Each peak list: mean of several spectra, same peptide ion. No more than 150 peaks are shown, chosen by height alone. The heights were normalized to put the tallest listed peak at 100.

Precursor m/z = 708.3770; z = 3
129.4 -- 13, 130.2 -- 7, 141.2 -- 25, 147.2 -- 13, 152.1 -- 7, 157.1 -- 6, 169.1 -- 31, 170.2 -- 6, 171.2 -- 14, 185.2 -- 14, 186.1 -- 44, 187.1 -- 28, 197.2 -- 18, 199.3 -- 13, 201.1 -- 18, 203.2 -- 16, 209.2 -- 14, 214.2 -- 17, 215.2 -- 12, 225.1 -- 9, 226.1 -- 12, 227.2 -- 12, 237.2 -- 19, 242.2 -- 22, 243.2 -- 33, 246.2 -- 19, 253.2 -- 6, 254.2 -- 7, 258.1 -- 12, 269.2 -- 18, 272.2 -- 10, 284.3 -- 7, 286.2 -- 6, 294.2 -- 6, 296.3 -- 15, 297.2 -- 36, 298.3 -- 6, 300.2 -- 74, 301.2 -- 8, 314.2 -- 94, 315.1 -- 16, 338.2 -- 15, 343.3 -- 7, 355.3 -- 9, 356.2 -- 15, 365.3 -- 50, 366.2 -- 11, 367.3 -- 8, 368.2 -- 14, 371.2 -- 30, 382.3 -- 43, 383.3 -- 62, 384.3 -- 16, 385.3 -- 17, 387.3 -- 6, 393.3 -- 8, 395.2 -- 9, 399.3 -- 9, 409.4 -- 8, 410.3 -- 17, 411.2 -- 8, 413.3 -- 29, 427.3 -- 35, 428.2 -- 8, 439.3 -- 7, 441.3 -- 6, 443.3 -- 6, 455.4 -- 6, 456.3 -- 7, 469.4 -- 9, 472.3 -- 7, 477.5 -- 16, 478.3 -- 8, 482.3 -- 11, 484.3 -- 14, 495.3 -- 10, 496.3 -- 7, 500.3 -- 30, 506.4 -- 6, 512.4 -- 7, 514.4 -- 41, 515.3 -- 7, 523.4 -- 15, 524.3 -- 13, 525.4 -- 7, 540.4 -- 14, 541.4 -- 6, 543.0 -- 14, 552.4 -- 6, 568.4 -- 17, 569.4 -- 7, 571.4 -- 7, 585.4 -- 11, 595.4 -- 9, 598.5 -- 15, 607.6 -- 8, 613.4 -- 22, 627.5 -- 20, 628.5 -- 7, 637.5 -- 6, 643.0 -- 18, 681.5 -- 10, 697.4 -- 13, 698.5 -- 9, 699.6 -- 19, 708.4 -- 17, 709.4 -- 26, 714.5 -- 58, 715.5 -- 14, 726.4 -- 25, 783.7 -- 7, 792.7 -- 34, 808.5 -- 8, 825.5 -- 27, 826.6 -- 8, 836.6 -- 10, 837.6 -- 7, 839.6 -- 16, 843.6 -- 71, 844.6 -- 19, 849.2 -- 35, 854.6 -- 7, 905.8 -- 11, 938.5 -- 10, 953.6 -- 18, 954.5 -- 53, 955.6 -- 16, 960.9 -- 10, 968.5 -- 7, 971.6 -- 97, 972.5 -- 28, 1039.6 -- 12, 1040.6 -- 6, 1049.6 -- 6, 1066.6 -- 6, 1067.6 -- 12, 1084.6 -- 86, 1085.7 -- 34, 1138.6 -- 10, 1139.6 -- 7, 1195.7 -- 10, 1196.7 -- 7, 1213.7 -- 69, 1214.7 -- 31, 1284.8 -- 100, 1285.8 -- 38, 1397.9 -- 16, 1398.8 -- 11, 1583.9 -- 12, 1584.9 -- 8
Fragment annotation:
m/z 147.2: y1
m/z 246.2: y2
m/z 383.3: y3
m/z 514.4: y4
m/z 627.5: y5
m/z 714.5: y6
m/z 843.6: y7
m/z 971.6: y8
m/z 1084.6: y9
m/z 543.0: y9 2+
m/z 1213.7: y10
m/z 607.6: y10 2+
m/z 1284.8: y11
m/z 643.0: y11 2+
m/z 1397.9: y12
m/z 699.6: y12 2+
m/z 1583.9: y14
m/z 792.7: y14 2+
m/z 849.2: y15 2+
m/z 905.8: y16 2+
m/z 186.1: b2
m/z 314.2: b3
m/z 427.3: b4
m/z 540.4: b5
m/z 726.4: b7
m/z 839.6: b8
m/z 1039.6: b10
m/z 365.3: y3-H2O
m/z 697.4: y6-NH3
m/z 825.5: y7-H2O
m/z 953.6: y8-H2O
m/z 954.5: y8-NH3
m/z 1066.6: y9-H2O
m/z 1195.7: y10-H2O
m/z 169.1: b2-NH3
m/z 297.2: b3-NH3
m/z 410.3: b4-NH3
m/z 523.4: b5-NH3
m/z 286.2: a3
m/z 512.4: a5
m/z 399.3: a4 or y10-H2O 3+
m/z 384.3: y3 iso1
m/z 428.2: b4 iso1
m/z 515.3: y4 iso1
m/z 541.4: b5 iso1
m/z 628.5: y5 iso1
m/z 715.5: y6 iso1
m/z 826.6: y7-H2O iso1
m/z 844.6: y7 iso1
m/z 955.6: y8-NH3 iso1
m/z 972.5: y8 iso1
m/z 1040.6: b10 iso1
m/z 1085.7: y9 iso1
m/z 1214.7: y10 iso1
m/z 1285.8: y11 iso1
m/z 1398.8: y12 iso1
m/z 1584.9: y14 iso1
Best candidate: ANQLLGEIAEIQESLMHVK
Probability: 0.99
Modified residues: none; Elemental formula: C92H155N25O30S; Calculated monoisotopic mass: 2122.1092 Da; Explained intensity: 57%; Bonds covered: 16 of 18; Residues whose order the peaks leave open: A1-N2, G6-E7

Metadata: Derived from Zea mays. MS2 fragmentation method: HCD. Expect fragment mass errors of up to 0.5 m/z.